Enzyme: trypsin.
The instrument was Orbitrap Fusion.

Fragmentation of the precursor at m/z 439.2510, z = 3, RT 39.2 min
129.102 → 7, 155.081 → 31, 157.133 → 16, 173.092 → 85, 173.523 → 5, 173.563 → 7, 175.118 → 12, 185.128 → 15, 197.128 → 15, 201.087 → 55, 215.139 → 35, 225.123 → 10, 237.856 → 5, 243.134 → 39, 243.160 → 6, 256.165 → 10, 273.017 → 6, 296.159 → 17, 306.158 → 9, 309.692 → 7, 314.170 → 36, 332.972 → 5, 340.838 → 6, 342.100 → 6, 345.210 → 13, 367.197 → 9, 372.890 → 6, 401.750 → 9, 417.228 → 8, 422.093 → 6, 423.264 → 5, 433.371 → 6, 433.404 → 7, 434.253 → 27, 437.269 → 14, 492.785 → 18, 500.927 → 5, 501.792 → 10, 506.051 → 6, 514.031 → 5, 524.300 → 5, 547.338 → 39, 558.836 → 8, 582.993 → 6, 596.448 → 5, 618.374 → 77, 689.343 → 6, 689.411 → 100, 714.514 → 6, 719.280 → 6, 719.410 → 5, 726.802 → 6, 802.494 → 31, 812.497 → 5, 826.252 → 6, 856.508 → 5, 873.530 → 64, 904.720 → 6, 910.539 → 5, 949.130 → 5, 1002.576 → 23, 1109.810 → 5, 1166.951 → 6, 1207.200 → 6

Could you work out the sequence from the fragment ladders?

A precursor at m/z 439.2510 with charge 3+ means a neutral mass of 1314.731 Da.

y series, reading in from the C-terminus, initial value water plus a proton (19.018):
y1 175.118: +156.100 = R
y2 306.158: +131.040 = M
y3 434.253: +128.095 = K
y4 547.338: +113.085 = L/I
y5 618.374: +71.036 = A
y6 689.411: +71.037 = A
y7 802.494: +113.083 = L/I
y8 873.530: +71.036 = A
y9 1002.576: +129.046 = E
Beyond the last y ion, up to the whole peptide (MH+): 313.16 = a stretch of undetermined residues

The b ions, taken from the N-terminus, build up from a proton (1.007):
b2 201.087: +200.080 = a gap (could be A + E, in either order)
b3 314.170: +113.083 = L/I

Together the steps give [200.080 Da]LEALAALKMR, with each open stretch written as its mass. L is written for L/I.

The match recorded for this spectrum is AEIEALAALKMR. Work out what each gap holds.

- AE: calculated 200.080, observed 200.080
Its calculated mass is 1314.733 Da, and the precursor gives 1314.731.

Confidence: 99%
Marked peaks: 689.41 y6, 173.09 a2, 618.37 y5, 873.53 y8, 201.09 b2, 547.34 y4, 243.13 int. EI, 314.17 b3, 215.14 int. EI-CO, 802.49 y7, 434.25 y3, 1002.58 y9, 492.79 y9-H2O^2, 296.16 b3-H2O, 157.13 int. AL-CO, 185.13 int. AL, 437.27 y8^2, 345.21 y6^2, 175.12 y1, 256.17 int. ALA, 501.79 y9^2, 225.12 int. EI-H2O, 306.16 y2, 401.75 y7^2, 417.23 y3-NH3, 309.69 y5^2, 856.51 y8-NH3